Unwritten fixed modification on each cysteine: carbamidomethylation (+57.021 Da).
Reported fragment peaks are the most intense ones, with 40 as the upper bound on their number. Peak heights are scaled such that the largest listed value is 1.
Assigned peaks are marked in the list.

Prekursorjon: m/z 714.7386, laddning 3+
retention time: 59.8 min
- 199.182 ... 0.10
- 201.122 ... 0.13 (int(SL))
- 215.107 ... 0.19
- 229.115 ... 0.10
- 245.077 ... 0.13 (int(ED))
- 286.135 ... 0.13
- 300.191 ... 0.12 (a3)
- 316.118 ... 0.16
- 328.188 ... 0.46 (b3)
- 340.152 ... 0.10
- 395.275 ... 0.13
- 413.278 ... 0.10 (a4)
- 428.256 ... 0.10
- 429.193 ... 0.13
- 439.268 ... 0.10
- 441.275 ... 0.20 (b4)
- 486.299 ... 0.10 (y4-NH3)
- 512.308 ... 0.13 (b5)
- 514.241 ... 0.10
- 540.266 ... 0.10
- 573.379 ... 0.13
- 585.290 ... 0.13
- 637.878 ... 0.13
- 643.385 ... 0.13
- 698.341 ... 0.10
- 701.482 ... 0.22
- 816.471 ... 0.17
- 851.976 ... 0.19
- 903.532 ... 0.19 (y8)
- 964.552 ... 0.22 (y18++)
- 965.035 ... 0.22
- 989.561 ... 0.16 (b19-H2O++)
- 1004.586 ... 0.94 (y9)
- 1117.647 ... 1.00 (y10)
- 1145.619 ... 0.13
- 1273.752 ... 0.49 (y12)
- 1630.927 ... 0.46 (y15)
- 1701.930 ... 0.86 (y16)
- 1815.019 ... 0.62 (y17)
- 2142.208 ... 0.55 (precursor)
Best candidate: VDIIAEDLGVITSDVVSLRK
Posterior probability: 0.90
Other possibilities: n/a
Modifications: none
Theoretical neutral mass: 2141.1943 Da
Cleavages seen: 8 of 19
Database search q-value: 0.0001
Observed mass: 2141.194 Da
Order not fixed by the main ion series: V1-D2, E6-L8, G9-V10, S13-K20

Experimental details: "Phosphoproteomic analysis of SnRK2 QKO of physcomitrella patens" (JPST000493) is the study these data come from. Enzyme used for proteolysis: trypsin. Measurements were performed with TripleTOF 5600 as the instrument.